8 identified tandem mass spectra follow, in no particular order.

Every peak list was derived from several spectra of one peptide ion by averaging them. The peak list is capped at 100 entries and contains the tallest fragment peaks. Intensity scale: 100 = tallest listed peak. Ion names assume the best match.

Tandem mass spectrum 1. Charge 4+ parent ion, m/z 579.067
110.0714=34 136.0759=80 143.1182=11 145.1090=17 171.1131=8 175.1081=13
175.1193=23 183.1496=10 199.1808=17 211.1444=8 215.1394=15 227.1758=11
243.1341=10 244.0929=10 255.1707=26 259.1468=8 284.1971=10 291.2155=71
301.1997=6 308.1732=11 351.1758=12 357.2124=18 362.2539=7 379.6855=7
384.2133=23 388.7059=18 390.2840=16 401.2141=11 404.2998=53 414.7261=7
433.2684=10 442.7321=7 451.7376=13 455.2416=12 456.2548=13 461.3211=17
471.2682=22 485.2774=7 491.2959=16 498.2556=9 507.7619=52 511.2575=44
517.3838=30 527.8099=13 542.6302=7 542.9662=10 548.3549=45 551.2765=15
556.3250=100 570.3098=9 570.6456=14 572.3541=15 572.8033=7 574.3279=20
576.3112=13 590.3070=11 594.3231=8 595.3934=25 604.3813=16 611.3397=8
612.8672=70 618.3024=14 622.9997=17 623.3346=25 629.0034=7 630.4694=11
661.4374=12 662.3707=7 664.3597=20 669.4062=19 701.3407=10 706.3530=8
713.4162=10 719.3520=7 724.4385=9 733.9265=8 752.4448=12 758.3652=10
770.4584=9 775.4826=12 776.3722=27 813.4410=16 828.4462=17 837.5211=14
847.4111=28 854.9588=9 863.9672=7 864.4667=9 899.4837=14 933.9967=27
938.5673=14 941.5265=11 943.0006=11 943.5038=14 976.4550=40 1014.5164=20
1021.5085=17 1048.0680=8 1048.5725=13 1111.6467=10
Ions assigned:
- H immonium, 110.0714
- Y immonium, 136.0759
- tag ion, 145.1090
- y1+, 175.1193
- internal ILG, 284.1971
- b1+, 308.1732
- y4++, 357.2124
- y5++, 414.7261
- b2+, 455.2416
- y6++, 471.2682
- y7++, 527.8099
- y8++, 556.3250
- a3+, 590.3070
- y9++, 612.8672
- b3+, 618.3024
- y10++, 669.4062
- b4-H2O+, 701.3407
- y4+, 713.4162
- b4+, 719.3520
- y11++, 733.9265
- b5-H2O+, 758.3652
- b5+, 776.3722
- y5+, 828.4462
- b6+, 847.4111
- y6+, 941.5265
- b7+, 976.4550
Peptide matches: {"(+144.10)-YFYTGAEILGLIDEK(+144.10)HR": "secure, 99%"}
Formula: C102[13C]6H165N25[15N]2O29
Calculated mass: 2312.2409 Da
Explained intensity: 35%

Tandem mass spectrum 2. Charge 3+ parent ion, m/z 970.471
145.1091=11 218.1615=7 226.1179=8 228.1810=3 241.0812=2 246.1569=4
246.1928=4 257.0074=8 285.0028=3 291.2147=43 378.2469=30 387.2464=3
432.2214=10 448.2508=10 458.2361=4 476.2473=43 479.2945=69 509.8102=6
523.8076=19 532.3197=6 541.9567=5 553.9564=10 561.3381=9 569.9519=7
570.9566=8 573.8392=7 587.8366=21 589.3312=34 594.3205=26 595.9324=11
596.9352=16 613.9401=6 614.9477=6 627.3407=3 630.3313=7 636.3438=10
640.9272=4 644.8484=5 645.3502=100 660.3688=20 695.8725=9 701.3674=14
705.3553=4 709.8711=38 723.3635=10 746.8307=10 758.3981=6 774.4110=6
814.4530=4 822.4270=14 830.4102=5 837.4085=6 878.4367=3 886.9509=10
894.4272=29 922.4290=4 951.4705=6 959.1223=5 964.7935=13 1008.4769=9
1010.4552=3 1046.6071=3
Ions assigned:
- tag ion, 145.1091
- a1+, 218.1615
- internal PQ, 226.1179
- b1+, 246.1569
- y1+, 291.2147
- y2+, 378.2469
- internal NK(+144.10), 387.2464
- a3+, 448.2508
- b3-H2O+, 458.2361
- b3+, 476.2473
- y3+, 479.2945
- b7++, 523.8076
- a4+, 561.3381
- b8++, 587.8366
- b4+, 589.3312
- y4+, 594.3205
- internal NK(+144.10)QD, 630.3313
- b9-H2O++, 636.3438
- b9++, 645.3502
- b5+, 660.3688
- y5-H2O+, 705.3553
- b10++, 709.8711
- y5+, 723.3635
- b11++, 758.3981
- b6+, 774.4110
- b12++, 822.4270
- y6+, 837.4085
- b13-NH3++, 878.4367
- b13++, 886.9509
- y7+, 894.4272
- b14++, 951.4705
- parent-NH3+++, 964.7935
- y8+, 1008.4769
- b7+, 1046.6071
Peptide matches: {"(+144.10)-TTELANK(+144.10)QDEPQEENGNEDTSK(+144.10)": "secure, 99%"}
Formula: C110[13C]9H193N32[15N]3O49
Calculated mass: 2908.3899 Da
Explained intensity: 77%

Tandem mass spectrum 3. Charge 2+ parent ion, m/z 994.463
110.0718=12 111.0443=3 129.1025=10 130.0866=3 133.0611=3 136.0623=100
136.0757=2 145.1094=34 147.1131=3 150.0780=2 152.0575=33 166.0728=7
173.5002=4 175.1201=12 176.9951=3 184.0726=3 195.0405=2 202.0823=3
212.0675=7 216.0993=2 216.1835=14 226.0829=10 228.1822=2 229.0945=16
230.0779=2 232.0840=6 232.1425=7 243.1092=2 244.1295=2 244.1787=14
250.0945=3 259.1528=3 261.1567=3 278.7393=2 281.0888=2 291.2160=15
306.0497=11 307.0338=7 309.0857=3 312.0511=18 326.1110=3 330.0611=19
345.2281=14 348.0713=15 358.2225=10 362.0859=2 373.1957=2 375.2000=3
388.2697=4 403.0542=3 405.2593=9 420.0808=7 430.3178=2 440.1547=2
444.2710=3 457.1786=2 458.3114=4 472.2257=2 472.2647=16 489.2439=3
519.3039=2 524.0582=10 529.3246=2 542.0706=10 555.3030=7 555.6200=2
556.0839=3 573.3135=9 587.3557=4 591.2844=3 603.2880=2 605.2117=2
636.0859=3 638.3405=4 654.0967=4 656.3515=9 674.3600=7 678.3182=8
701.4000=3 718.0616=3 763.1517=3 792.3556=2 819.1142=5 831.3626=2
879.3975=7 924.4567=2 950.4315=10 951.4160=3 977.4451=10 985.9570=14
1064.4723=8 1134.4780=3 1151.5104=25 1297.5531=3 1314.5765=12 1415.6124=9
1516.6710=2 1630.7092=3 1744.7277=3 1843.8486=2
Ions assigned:
- Y immonium, 136.0757
- tag ion, 145.1094
- y1+, 175.1201
- a1+, 216.1835
- b1+, 244.1787
- b2+, 358.2225
- a3+, 444.2710
- b3+, 472.2647
- b4-H2O+, 555.3030
- b4+, 573.3135
- y5+, 591.2844
- b5-H2O+, 656.3515
- b5+, 674.3600
- y6+, 678.3182
- y7+, 792.3556
- y8+, 879.3975
- b7+, 924.4567
- y9+, 950.4315
- parent-NH3++, 985.9570
- y10+, 1064.4723
- y11-NH3+, 1134.4780
- y11+, 1151.5104
- y12-NH3+, 1297.5531
- y12+, 1314.5765
- y13+, 1415.6124
- y14+, 1516.6710
- y15+, 1630.7092
- y16+, 1744.7277
Peptide matches: {"(+144.10)-VNNTTYSNASNSNNSTR": "secure, 99%"}
Formula: C75[13C]3H126N27[15N]O33
Calculated mass: 1986.9113 Da
Explained intensity: 34%

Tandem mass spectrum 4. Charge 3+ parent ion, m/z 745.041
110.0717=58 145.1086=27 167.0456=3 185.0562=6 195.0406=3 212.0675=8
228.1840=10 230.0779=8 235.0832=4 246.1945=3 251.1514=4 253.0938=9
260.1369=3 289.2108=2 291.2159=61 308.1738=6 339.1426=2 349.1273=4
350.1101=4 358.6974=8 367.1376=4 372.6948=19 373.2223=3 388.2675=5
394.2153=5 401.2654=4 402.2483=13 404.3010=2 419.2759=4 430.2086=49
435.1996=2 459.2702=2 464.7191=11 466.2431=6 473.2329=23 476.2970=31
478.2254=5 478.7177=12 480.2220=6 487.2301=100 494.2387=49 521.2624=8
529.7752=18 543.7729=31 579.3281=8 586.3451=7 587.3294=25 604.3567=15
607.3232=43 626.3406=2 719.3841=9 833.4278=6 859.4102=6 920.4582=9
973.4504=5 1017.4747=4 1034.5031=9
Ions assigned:
- H immonium, 110.0717
- tag ion, 145.1086
- internal DN, 230.0779
- internal IH, 251.1514
- internal HD, 253.0938
- y1+, 291.2159
- b1+, 308.1738
- internal HDN, 367.1376
- b5++, 372.6948
- y2-H2O+, 401.2654
- y2-NH3+, 402.2483
- y2+, 419.2759
- b6++, 430.2086
- y3-NH3+, 459.2702
- a3+, 466.2431
- y3+, 476.2970
- b7-H2O++, 478.2254
- b7-NH3++, 478.7177
- internal IHDN, 480.2220
- b7++, 487.2301
- b3+, 494.2387
- b8++, 543.7729
- a4+, 579.3281
- y4-H2O+, 586.3451
- y4-NH3+, 587.3294
- y4+, 604.3567
- b4+, 607.3232
- y5+, 719.3841
- y6+, 833.4278
- b6+, 859.4102
- y7+, 920.4582
- b7+, 973.4504
- y8-NH3+, 1017.4747
- y8+, 1034.5031
Peptide matches: {"(+144.10)-YGEIHDNLLNSNDQGQK(+144.10)": "secure, 99%"}
Formula: C89[13C]6H149N27[15N]2O33
Calculated mass: 2232.1015 Da
Explained intensity: 82%

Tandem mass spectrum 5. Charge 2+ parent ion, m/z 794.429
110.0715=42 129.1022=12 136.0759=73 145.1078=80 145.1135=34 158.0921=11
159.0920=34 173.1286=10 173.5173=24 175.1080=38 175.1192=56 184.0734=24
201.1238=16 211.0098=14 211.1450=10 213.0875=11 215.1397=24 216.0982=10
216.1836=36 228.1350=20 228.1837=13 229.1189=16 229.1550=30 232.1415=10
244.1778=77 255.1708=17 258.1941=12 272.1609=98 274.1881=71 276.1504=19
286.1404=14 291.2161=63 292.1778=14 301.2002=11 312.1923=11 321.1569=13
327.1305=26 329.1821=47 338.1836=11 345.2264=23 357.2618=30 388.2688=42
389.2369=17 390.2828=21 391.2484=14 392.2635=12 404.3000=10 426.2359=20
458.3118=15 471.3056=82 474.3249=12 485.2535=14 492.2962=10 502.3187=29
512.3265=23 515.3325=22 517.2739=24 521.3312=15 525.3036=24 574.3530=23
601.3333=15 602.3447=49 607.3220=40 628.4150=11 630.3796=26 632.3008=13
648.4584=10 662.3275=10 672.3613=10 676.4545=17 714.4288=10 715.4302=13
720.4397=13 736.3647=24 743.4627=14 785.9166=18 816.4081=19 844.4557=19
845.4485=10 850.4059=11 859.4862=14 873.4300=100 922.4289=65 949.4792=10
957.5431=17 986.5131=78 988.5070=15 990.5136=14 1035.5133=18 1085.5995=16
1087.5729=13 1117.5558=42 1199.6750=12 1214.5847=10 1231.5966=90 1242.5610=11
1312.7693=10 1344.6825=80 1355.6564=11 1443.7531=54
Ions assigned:
- Y immonium, 136.0759
- tag ion, 145.1078
- y1-NH3+, 158.0921
- y1+, 175.1192
- a1+, 216.1836
- b1+, 244.1778
- y2-NH3+, 321.1569
- y2+, 338.1836
- b2+, 357.2618
- b3+, 471.3056
- y3+, 485.2535
- a4+, 574.3530
- b4+, 602.3447
- b5+, 715.4302
- parent-NH3++, 785.9166
- y6+, 816.4081
- b7+, 859.4862
- y7+, 873.4300
- y8+, 986.5131
- b9-H2O+, 1085.5995
- y9+, 1117.5558
- y10+, 1231.5966
- y11+, 1344.6825
Peptide matches: {"(+144.10)-VINMLGSMLFYR": "secure, 99%"}
Formula: C70[13C]3H118N17[15N]O17S2
Calculated mass: 1586.8435 Da
Explained intensity: 39%

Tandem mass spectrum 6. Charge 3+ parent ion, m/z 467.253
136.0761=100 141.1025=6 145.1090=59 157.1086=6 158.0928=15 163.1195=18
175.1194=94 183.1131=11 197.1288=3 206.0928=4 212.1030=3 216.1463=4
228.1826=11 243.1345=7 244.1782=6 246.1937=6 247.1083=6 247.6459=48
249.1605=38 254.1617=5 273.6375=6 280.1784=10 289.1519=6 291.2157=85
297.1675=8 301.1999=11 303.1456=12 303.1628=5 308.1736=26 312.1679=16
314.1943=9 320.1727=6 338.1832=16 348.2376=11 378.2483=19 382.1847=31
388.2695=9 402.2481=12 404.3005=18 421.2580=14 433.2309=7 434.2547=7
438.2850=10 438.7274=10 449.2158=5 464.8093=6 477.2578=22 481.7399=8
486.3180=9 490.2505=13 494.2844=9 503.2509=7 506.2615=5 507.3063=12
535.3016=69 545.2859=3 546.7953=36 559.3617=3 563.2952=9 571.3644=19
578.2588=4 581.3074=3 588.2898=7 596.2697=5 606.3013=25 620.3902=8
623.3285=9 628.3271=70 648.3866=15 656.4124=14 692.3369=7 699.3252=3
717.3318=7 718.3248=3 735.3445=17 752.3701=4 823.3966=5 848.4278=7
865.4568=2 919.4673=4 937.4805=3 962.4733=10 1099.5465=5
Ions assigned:
- Y immonium, 136.0761
- tag ion, 145.1090
- y1-H2O+, 157.1086
- y1-NH3+, 158.0928
- y1+, 175.1194
- internal LE, 243.1345
- y3++, 247.6459
- a1+, 280.1784
- y6+++, 289.1519
- y4-H2O++, 303.1628
- b1+, 308.1736
- y4++, 312.1679
- y2-NH3+, 314.1943
- internal YR, 320.1727
- b2+, 421.2580
- y6++, 433.2309
- internal EYR, 449.2158
- y3-NH3+, 477.2578
- y7-NH3++, 481.7399
- y7++, 490.2505
- y3+, 494.2844
- a3+, 507.3063
- b3+, 535.3016
- y8++, 546.7953
- internal EEYR, 578.2588
- y4-NH3+, 606.3013
- a4+, 620.3902
- y4+, 623.3285
- b4+, 648.3866
- y5-NH3+, 735.3445
- y5+, 752.3701
- y6-NH3+, 848.4278
- y6+, 865.4568
- y7-NH3+, 962.4733
Peptide matches: {"(+144.10)-YLNLEEYRR": "secure, 99%"}
Formula: C60[13C]3H98N17[15N]O18
Calculated mass: 1398.7377 Da
Explained intensity: 55%

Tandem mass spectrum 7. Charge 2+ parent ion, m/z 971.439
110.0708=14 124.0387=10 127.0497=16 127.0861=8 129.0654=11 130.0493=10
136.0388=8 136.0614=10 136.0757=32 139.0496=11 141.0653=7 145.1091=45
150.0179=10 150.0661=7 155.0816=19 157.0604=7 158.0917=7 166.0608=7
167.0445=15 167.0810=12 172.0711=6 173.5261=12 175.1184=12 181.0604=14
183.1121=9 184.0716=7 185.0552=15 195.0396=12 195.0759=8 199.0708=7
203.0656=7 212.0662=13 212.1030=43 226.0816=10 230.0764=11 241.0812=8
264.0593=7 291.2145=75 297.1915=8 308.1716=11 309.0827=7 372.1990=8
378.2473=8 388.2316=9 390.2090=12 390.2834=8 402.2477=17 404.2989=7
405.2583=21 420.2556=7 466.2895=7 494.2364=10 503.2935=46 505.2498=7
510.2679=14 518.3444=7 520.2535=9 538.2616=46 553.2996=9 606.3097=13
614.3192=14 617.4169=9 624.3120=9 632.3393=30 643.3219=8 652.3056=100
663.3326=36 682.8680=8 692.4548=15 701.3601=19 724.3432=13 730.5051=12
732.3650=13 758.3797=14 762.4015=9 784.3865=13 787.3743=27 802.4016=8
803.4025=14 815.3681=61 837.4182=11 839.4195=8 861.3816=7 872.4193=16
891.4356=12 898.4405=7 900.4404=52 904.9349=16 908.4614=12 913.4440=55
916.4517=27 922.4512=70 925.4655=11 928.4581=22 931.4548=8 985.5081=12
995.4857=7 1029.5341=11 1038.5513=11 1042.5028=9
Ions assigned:
- Y immonium, 136.0757
- tag ion, 145.1091
- y1-NH3+, 158.0917
- y1+, 175.1184
- b1+, 308.1716
- y3-H2O+, 372.1990
- y3+, 390.2090
- y4+, 503.2935
- a3+, 510.2679
- b3-H2O+, 520.2535
- b3+, 538.2616
- y5-H2O+, 614.3192
- a4+, 624.3120
- y5+, 632.3393
- b4+, 652.3056
- y6-H3PO4+, 701.3601
- a5+, 787.3743
- y7-H3PO4+, 802.4016
- b5+, 815.3681
- y8-H3PO4+, 916.4517
- parent-H3PO4++, 922.4512
- b6+, 928.4581
- y9-H3PO4+, 1029.5341
- b7+, 1042.5028
Peptide matches: {"(+144.10)-YTENYINTS(+79.97)ELQSR": "probable, 95%"}
Formula: C77[13C]3H125N21[15N]O32P
Calculated mass: 1940.8639 Da
Explained intensity: 39%

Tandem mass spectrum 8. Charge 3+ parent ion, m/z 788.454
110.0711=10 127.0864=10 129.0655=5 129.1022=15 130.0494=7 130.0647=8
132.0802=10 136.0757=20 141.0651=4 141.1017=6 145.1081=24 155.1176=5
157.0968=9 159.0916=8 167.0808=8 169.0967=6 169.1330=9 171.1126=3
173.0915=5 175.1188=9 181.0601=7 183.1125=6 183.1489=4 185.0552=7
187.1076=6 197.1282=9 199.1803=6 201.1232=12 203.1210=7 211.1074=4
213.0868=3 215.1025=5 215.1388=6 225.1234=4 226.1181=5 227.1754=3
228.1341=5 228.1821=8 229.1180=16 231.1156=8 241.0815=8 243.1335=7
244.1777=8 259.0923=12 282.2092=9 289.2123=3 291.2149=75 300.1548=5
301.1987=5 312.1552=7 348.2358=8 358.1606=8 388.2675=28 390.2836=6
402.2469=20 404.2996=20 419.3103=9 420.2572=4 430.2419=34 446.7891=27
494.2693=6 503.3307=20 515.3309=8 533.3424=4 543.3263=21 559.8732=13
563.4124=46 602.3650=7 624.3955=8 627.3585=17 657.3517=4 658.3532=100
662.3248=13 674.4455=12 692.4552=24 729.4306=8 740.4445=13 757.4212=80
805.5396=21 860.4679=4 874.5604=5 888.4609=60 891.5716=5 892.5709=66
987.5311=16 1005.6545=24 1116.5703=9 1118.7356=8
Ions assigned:
- tag ion, 145.1081
- internal IS-H2O, 183.1125
- internal DV-CO, 187.1076
- internal LI-CO, 199.1803
- internal IS, 201.1232
- internal VM-CO, 203.1210
- internal DV, 215.1025
- internal EL-CO, 215.1388
- internal EL-H2O, 225.1234
- internal LI, 227.1754
- internal LD, 229.1180
- internal VM, 231.1156
- internal EE-H2O, 241.0815
- internal EL, 243.1335
- b1+, 244.1777
- internal EE, 259.0923
- y2++, 282.2092
- y1+, 291.2149
- internal GEL, 300.1548
- b2+, 301.1987
- internal ELD, 358.1606
- a3+, 402.2469
- b3+, 430.2419
- y5++, 446.7891
- y6++, 503.3307
- a4+, 515.3309
- b4+, 543.3263
- y7++, 559.8732
- y2+, 563.4124
- internal SLEK(+144.10), 602.3650
- y8++, 624.3955
- b5+, 658.3532
- y3-H2O+, 674.4455
- y3+, 692.4552
- a6+, 729.4306
- b6+, 757.4212
- y4+, 805.5396
- a7+, 860.4679
- y5-H2O+, 874.5604
- b7+, 888.4609
- y5+, 892.5709
- b8+, 987.5311
- y6+, 1005.6545
- b9+, 1116.5703
- y7+, 1118.7356
Peptide matches: {"(+144.10)-VGELDVMVEELISLEK(+144.10)K(+144.10)": "secure, 99%"}
Formula: C97[13C]9H183N22[15N]3O32S
Calculated mass: 2362.3395 Da
Explained intensity: 71%

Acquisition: The origin of the sample is Plasmodium falciparum. Note that fragmentation was by HCD.